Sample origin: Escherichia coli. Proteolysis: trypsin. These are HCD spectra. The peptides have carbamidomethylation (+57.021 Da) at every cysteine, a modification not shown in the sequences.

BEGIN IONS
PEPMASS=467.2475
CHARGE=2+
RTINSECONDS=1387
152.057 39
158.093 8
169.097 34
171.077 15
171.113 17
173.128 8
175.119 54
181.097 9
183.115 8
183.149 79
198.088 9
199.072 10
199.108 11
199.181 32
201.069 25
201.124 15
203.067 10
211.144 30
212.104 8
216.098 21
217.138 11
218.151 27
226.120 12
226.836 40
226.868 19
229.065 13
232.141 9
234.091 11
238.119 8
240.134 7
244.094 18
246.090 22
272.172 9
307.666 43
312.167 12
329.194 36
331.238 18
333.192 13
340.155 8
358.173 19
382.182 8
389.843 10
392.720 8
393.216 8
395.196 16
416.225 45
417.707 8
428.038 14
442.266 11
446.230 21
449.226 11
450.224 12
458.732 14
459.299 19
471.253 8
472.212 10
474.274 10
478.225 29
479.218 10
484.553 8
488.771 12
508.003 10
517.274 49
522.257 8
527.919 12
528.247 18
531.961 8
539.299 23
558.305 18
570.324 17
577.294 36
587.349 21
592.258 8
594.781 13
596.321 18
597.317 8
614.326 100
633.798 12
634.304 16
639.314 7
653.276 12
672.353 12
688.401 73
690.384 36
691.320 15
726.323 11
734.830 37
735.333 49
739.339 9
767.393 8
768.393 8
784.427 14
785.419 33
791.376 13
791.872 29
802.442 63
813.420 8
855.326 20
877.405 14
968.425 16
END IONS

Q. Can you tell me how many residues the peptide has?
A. Its length is 8 residues.

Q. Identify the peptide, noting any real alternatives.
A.
1. MNTQQLAK (confident, 99%)

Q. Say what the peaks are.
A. 201.124 -> y2-NH3, 218.151 -> y2, 229.065 -> b2-NH3, 246.090 -> b2, 331.238 -> y3, 392.720 -> y7-H2O²⁺, 393.216 -> y7-NH3²⁺, 442.266 -> y4-NH3, 458.732 -> p-NH3²⁺, 459.299 -> y4, 570.324 -> y5-NH3, 587.349 -> y5, 688.401 -> y6, 784.427 -> y7-H2O, 785.419 -> y7-NH3, 802.442 -> y7

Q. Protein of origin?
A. UDP-N-acetylmuramate--L-alanine ligase (murC, P65471), residues 1 to 8.